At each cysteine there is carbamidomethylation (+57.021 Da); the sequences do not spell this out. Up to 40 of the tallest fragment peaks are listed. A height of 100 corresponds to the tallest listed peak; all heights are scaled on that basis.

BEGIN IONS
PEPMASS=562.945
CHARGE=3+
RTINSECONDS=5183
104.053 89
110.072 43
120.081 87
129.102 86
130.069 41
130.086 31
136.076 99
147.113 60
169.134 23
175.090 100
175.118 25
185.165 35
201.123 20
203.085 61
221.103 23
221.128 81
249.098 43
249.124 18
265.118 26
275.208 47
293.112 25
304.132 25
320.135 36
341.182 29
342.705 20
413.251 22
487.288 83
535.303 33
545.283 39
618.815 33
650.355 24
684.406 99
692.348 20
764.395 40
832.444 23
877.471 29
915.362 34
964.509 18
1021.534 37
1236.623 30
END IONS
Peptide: MATFGSAGSINYPDKK (prob. 99%)
PTMs: none
Monoisotopic mass: 1685.8083 Da
Bonds covered: 11 of 15
Observed mass: 1685.813 Da
Residues whose order the peaks leave open: M1-A2, G5-A7, P13-D14
Peaks accounted for: 104.053 [immonium M] | 120.081 [immonium F] | 129.102 [y1-H2O] | 130.086 [y1-NH3] | 136.076 [immonium Y] | 147.113 [y1] | 175.090 [a2] | 201.123 [internal SI] | 203.085 [b2] | 221.128 [internal TF-CO] | 249.124 [internal TF] | 275.208 [y2] | 304.132 [b3] | 341.182 [internal PDK] | 487.288 [y4] | 618.815 [y12++] | 650.355 [y5] | 692.348 [y13++] | 764.395 [y6] | 877.471 [y7] | 964.509 [y8] | 1021.534 [y9] | 1236.623 [y12]

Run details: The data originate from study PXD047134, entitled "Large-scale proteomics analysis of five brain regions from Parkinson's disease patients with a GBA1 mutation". The sample was sourced from Homo sapiens. Experimental condition: material: brain tissue; clinical group: idiopathic Parkinson's disease. Peptides were produced with trypsin as the protease. Fragmentation was carried out by HCD, with Q Exactive HF as the instrument.